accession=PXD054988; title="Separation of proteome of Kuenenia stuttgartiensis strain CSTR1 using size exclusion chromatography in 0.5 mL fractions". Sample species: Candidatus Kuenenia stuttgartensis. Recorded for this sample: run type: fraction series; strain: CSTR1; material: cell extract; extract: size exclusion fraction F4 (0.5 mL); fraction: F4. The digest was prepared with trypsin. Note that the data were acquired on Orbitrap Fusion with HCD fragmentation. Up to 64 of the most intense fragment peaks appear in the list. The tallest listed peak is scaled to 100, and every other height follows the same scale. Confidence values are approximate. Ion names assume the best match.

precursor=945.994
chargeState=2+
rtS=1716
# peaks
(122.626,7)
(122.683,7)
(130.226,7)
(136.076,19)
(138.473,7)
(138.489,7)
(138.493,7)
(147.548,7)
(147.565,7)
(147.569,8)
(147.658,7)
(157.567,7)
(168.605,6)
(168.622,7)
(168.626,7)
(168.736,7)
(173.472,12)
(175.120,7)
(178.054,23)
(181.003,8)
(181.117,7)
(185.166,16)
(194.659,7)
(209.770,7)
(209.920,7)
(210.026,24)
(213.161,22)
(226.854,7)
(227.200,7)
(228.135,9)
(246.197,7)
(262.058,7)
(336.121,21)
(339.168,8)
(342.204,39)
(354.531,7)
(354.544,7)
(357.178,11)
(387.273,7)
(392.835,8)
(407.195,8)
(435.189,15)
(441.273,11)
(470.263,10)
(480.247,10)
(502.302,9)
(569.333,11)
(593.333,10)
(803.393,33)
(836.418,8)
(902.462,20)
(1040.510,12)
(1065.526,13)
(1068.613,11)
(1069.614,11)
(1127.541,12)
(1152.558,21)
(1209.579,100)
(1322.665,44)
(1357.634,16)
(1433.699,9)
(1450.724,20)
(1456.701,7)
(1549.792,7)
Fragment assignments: 175.12: y(1) | 387.27: y(3) | 502.30: y(4) | 803.39: y(7) | 902.46: y(8) | 1065.53: y(9) | 1152.56: y(10) | 1209.58: y(11) | 1322.67: y(12) | 1450.72: y(13) | 1549.79: y(14) | 213.16: b(2) | 342.20: b(3) | 441.27: b(4) | 569.33: b(5) | 1433.70: y(13)-NH3 | 185.17: a(2) | 228.14: int. VQ | 339.17: int. EVQ-H2O | 357.18: int. EVQ | 407.20: int. GSYV | 470.26: int. IEVQ | 136.08: immonium Y
Possible peptides:
1) VIEVQIGSYVGEDDIVR: 99%
Mods: none
Theoretical neutral mass: 1889.9735 Da
Bond coverage: 12 of 16
Protein match: mannose-1-phosphate guanylyltransferase (cpsB, A0A2C9CKK9)
Precursor neutral mass: 1889.973 Da
Residues the ladder does not order: V1-I2, G11-D13, I15-V16